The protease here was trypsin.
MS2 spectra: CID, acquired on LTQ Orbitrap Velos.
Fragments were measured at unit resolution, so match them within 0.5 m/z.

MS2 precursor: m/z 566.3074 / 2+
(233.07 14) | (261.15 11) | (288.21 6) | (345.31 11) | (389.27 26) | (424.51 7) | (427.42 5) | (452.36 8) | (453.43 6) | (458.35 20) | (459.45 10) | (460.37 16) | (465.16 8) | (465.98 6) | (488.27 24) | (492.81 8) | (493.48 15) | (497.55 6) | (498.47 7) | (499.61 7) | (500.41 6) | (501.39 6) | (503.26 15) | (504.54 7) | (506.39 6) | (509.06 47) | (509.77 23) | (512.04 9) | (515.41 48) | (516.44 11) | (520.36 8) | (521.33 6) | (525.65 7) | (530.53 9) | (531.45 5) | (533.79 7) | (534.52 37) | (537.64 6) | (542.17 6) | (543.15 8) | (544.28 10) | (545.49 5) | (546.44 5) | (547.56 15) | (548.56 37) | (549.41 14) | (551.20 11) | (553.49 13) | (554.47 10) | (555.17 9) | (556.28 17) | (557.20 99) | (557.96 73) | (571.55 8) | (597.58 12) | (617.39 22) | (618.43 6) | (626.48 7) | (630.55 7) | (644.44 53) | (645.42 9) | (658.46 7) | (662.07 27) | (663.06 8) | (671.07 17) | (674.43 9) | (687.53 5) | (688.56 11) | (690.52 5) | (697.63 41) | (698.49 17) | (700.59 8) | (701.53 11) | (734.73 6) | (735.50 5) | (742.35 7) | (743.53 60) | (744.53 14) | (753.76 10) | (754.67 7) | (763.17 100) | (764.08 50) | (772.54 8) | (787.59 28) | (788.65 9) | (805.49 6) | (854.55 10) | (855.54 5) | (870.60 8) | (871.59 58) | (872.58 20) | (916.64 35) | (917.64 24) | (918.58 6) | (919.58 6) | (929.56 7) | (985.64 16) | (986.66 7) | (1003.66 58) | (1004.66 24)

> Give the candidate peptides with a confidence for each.
M(ox)LQVEGPTLK
Posterior probability: 99%

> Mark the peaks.
precursor-H2O^2: 557.20
y7: 743.53
y8: 871.59
y6: 644.44
y5: 515.41
b3: 389.27
b4: 488.27
b5: 617.39
y4: 458.35
a4: 460.37
b9: 985.64
y7 M+1: 744.53
y5 M+1: 516.44
b2: 261.15
y8-NH3 or b8-H2O: 854.55
y6 M+1: 645.42
b6: 674.43
b9 M+1: 986.66
y6-H2O: 626.48
b5 M+1: 618.43

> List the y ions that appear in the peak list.
y4, y5, y6, y7 and y8.